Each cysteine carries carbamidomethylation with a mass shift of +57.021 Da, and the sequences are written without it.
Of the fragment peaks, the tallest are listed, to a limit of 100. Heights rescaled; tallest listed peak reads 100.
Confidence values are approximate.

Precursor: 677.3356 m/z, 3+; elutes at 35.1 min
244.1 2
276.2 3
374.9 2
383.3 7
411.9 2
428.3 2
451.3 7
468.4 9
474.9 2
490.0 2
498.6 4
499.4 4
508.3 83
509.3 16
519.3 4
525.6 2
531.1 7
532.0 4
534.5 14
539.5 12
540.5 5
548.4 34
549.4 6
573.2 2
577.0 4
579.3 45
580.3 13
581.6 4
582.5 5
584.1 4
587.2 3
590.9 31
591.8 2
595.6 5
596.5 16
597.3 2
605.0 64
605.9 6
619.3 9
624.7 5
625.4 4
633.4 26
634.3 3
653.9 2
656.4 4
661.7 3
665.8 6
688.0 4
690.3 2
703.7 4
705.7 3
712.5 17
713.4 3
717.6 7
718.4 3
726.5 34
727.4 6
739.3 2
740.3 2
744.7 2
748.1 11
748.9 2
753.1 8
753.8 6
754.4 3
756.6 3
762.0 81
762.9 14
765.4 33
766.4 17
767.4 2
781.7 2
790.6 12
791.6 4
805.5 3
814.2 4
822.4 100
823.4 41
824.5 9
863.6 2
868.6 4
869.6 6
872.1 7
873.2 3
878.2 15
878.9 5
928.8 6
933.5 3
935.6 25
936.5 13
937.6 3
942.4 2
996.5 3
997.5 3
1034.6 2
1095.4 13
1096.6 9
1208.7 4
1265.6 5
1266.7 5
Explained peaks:
451.3  y3 +YLR
508.3  y4 +G
579.3  y5 +A
765.4  y6 +W
822.4  y7 +G
935.6  y8 +L
468.4  y8^2+
1034.6  y9 +V
688.0  y12^2+ +PDQ
878.2  y15^2+ +QDH
276.2  b2 +FQ
519.3  b4 +QD
656.4  b5 +H
996.5  b8 +PDQ
1095.4  b9 +V
548.4  b9^2+
1208.7  b10 +L
605.0  b10^2+
1265.6  b11 +G
633.4  b11^2+
726.5  b12^2+ +W
762.0  b13^2+ +A
790.6  b14^2+ +G
509.3  y4 M+1
580.3  y5 M+1
766.4  y6 M+1
823.4  y7 M+1
936.5  y8 M+1
1266.7  b11 M+1
Potential peptides:
#1 FQQDHPDQVLGWAGYLR (99%)
PTMs: none
Chemical formula: C93H132N26O26
Theoretical neutral mass: 2028.9806 Da
Precursor error: +2.1 ppm
Bond coverage: 10 of 16
Species: Mycobacterium tuberculosis
Order taken from the database: F1-Q2, Q3-D4, P6-Q8, Y15-R17

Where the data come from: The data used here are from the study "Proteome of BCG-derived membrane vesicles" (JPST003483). The sample was obtained from Mycobacterium tuberculosis variant bovis BCG. The sample: strain: BCG; material: membrane vesicles; extract: SDS-PAGE in-gel tryptic digest. Digestion protease: trypsin. Which instrument? LTQ Orbitrap Velos Pro. Fragment masses are of low resolution, good to about 0.5 m/z.